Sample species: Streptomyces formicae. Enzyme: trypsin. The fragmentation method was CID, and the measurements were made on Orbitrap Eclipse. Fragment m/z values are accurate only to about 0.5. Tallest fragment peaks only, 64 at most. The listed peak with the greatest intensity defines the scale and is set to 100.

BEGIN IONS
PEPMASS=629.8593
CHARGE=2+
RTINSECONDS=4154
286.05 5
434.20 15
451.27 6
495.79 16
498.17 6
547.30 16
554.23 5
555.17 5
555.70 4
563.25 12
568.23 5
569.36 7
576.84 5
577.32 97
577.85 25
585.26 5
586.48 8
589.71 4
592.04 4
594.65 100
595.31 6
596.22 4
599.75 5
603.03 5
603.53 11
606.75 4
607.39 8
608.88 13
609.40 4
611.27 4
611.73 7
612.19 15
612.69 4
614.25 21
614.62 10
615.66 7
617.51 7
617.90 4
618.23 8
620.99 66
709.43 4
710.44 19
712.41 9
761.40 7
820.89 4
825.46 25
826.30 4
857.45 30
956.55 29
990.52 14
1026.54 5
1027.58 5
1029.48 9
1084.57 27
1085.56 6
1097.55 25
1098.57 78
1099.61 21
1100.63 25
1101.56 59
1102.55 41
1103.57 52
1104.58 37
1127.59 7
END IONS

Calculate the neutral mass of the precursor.
1257.704 Da, from (m/z − 1.00728) × 2.

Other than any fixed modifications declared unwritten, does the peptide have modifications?
The answer is yes: a TMTpro tag on the N-terminus.

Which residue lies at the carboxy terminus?
The residue is arginine (R).

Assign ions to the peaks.
mz,ion
712.41,y(5)
825.46,y(6) +L
434.20,b(1) +(tmtpro)-E
547.30,b(2) +L
710.44,b(3) +Y
857.45,b(4) +F
956.55,b(5) +V
1084.57,b(6) +Q
286.05,y(2)-NH3
620.99,p-H2O 2+
826.30,y(6) iso1
1085.56,b(6) iso1

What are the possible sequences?
(tmtpro)-ELYFVQR (high, 99%)

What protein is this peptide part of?
Putative reductase (KY5_0353, A0A291Q0V5), residues 178 to 184.

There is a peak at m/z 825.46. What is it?
The ion at m/z 825.46 is y(6), corresponding to the last 6 residues (LYFVQR), charge 1+.